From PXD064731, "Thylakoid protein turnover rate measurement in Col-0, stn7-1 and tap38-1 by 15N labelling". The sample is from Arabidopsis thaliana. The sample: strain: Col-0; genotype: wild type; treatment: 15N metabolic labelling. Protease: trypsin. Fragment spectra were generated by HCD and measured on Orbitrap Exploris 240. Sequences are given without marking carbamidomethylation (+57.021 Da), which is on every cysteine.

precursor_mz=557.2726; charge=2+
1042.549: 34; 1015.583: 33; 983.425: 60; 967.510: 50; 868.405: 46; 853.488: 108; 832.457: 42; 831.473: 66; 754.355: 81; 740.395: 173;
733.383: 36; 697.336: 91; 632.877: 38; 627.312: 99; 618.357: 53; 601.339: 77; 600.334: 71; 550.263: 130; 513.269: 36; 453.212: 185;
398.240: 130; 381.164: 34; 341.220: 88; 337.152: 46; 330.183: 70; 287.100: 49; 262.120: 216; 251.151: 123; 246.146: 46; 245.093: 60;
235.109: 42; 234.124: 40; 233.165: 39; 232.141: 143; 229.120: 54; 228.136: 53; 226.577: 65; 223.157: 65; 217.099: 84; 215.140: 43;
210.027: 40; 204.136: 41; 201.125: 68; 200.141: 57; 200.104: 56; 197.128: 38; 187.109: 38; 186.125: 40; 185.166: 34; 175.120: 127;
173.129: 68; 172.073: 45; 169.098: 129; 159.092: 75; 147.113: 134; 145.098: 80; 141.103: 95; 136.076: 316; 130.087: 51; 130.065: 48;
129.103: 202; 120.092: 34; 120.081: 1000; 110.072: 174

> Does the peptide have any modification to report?
Negative.

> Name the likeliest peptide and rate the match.
#1 HLSDPFGNNL [99%]

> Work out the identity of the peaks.
immonium H at 110.072 | immonium F at 120.081 | a2 at 223.157 | y2-H2O at 228.136 | y2-NH3 at 229.120 | y2 at 246.146 | b2 at 251.151 | b4 at 453.212 | b5 at 550.263 | b6 at 697.336 | b7 at 754.355 | b8 at 868.405

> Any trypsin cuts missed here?
None.

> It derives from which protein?
Chlorophyll a-b binding protein CP26, chloroplastic (LHCB5, Q9XF89), residues 257 to 266 (not unique: other genes encoding it, 2).

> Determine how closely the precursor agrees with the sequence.
The theoretical value, m/z 557.2698, yields a relative error of +5.0 ppm.

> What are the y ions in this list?
y2.